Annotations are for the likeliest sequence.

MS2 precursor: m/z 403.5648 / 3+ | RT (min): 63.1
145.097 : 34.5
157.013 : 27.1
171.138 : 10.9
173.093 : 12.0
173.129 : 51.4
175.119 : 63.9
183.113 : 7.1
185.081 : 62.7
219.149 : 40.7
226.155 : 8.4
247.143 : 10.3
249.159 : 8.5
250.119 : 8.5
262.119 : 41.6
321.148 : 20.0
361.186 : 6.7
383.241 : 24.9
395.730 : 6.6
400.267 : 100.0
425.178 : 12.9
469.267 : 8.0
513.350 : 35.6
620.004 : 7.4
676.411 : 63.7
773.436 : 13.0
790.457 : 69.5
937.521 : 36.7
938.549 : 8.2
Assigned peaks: {"145.097": "a2", "173.093": "b2", "175.119": "y1", "219.149": "internal-VF-CO", "226.155": "internal-PK", "247.143": "internal-VF", "262.119": "internal-FN", "361.186": "internal-VFN", "383.241": "y3-NH3", "395.730": "y6 2+", "400.267": "y3", "425.178": "internal-FNY", "469.267": "y7 2+", "513.350": "y4", "676.411": "y5", "773.436": "y6-NH3", "790.457": "y6", "937.521": "y7"}
Candidates, best first:
- ATVFNYLPKR (confidence 99%)
Mods: none
Matched intensity: 74%
Cleavages seen: 7 of 9
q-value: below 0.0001
Protein: Alpha-2-macroglobulin (A2M, F6RI47)
Residues: 815-824

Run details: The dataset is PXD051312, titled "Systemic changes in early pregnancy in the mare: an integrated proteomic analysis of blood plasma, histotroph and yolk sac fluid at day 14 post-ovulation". The sample analysed here came from Equus caballus. The peptides result from digestion with trypsin. MS/MS fragmentation: HCD.